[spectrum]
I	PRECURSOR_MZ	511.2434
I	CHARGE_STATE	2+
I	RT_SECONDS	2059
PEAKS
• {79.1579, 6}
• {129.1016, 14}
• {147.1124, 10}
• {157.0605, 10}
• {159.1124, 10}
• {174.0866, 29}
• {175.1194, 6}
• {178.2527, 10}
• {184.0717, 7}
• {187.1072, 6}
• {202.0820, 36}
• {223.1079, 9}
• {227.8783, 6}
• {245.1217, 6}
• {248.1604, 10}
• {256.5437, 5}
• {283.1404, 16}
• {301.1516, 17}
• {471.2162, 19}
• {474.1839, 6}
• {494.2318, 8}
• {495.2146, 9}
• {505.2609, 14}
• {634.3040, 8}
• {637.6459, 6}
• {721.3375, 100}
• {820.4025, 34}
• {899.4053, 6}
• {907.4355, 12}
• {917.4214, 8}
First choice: NSVSEQETK
Estimated probability: 0.99
Intensity explained: 74%
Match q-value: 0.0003
Precursor neutral mass: 1020.472 Da
Order not shown by the fragments: Q6-E7
Ion assignments:
y6: 721.3375
b2: 202.0820
y7: 820.4025
a2: 174.0866
b3: 301.1516
b3-H2O: 283.1404
y1-H2O: 129.1016
y4: 505.2609
y8: 907.4355
y1: 147.1124
y2: 248.1604
int(SV-CO): 159.1124
y5: 634.3040
b2-H2O: 184.0717
int(SEQE): 474.1839
int(SV): 187.1072

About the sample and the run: The sample: organism: Saccharomyces cerevisiae. The proteins had been digested by trypsin. Fragmentation technique: HCD.